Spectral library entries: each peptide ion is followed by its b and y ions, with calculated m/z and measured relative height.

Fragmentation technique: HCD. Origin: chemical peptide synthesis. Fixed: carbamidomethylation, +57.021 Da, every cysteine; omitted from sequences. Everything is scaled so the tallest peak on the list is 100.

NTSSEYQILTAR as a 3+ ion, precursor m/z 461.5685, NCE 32
175.1190 [58] (y1)
216.0979 [53] (b2)
246.1561 [11] (y2)
303.1299 [6] (b3)
347.2037 [26] (y3)
460.2878 [100] (y4)
519.2045 [21] (b5)
573.3719 [78] (y5)
701.4304 [18] (y6)
864.4938 [8] (y7)

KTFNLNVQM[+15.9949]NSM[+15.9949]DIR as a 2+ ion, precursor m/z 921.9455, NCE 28
175.1190 [21] (y1)
288.2030 [100] (y2)
377.2183 [12] (b3)
604.3453 [19] (b5)
807.3741 [10] (y13²⁺)
817.4567 [25] (b7)
898.3757 [19] (y7)
945.5153 [15] (b8)
1026.4343 [47] (y8)
1092.5507 [10] (b9)
1125.5027 [20] (y9)
1239.5457 [39] (y10)
1555.6880 [25] (b13)

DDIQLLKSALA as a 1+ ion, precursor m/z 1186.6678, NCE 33
203.1390 [1] (y2)
231.0612 [5] (b2)
344.1452 [46] (b3)
472.2038 [91] (b4)
489.3031 [34] (y5)
585.2878 [100] (b5)
602.3872 [13] (y6)
698.3719 [26] (b6)
715.4713 [5] (y7)
826.4669 [3] (b7)
843.5298 [2] (y8)
913.4989 [27] (b8)
984.5360 [13] (b9)
1097.6201 [8] (b10)

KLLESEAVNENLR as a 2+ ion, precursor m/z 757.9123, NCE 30
175.1190 [86] (y1)
242.1863 [31] (b2)
288.2030 [12] (y2)
355.2704 [30] (b3)
402.2459 [10] (y3)
484.3130 [23] (b4)
637.3228 [35] (y11²⁺)
645.3315 [45] (y5)
744.3999 [41] (y6)
771.4247 [16] (b7)
815.4370 [47] (y7)
944.4796 [36] (y8)
1031.5116 [100] (y9)
1160.5542 [92] (y10)
1273.6383 [88] (y11)
1386.7223 [34] (y12)

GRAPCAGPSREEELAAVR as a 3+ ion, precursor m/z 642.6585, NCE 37
175.1190 [75] (y1)
214.1299 [28] (b2)
271.6288 [2] (b5²⁺)
274.1874 [4] (y2)
285.1670 [12] (b3)
307.1474 [2] (b6²⁺)
345.2245 [6] (y3)
416.2616 [19] (y4)
427.7005 [2] (b9²⁺)
505.7511 [13] (b10²⁺)
529.3456 [30] (y5)
536.7909 [3] (y9²⁺)
542.2504 [8] (b5)
570.2723 [7] (b11²⁺)
613.2875 [13] (b6)
628.8333 [10] (y11²⁺)
634.7936 [19] (b12²⁺)
657.3441 [30] (y12²⁺)
658.3882 [30] (y6)
670.3090 [43] (b7)
692.8626 [37] (y13²⁺)
699.3149 [59] (b13²⁺)
755.8570 [29] (b14²⁺)
772.8779 [45] (y14²⁺)
787.4308 [21] (y7)
791.3755 [70] (b15²⁺)
821.4043 [100] (y15²⁺)
826.8941 [82] (b16²⁺)
854.3937 [7] (b9)
856.9229 [72] (y16²⁺)
876.4283 [26] (b17²⁺)
916.4734 [29] (y8)

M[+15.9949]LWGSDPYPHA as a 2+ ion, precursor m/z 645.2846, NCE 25
261.1267 [33] (b2)
324.1666 [33] (y3)
447.2061 [35] (b3)
504.2275 [9] (b4)
515.2249 [13] (y9²⁺)
584.2827 [61] (y5)
706.2865 [21] (b6)
786.3417 [11] (y7)
843.3632 [65] (y8)
1029.4425 [100] (y9)